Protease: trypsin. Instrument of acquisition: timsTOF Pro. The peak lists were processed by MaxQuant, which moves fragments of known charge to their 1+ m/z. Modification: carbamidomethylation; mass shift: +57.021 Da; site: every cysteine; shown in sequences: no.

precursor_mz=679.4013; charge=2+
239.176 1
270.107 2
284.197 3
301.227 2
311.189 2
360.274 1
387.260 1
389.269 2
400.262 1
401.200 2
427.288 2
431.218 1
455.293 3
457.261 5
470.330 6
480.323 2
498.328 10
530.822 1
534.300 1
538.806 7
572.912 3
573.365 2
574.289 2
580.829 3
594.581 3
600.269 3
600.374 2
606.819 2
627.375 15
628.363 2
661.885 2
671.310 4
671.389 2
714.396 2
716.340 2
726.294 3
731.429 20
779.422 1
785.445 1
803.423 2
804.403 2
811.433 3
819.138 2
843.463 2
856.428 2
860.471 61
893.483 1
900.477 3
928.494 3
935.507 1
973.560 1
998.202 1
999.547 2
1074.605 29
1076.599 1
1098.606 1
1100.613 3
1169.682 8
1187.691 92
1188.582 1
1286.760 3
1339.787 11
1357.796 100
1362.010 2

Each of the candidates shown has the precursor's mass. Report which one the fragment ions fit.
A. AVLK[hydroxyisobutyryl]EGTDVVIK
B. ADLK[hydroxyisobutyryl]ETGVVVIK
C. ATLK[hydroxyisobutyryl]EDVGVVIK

Best fit: A

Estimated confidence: 90%
Fragment assignments:
284.20 → b(3)
480.32 → b(4)-H2O
498.33 → b(4)
573.37 → y(5)
627.38 → b(5)
714.40 → y(7)-NH3
731.43 → y(7)
785.45 → b(7)
860.47 → y(8)
900.48 → b(8)
999.55 → b(9)
1074.61 → y(9)
1098.61 → b(10)
1169.68 → y(10)-H2O
1187.69 → y(10)
1286.76 → y(11)
1357.80 → prec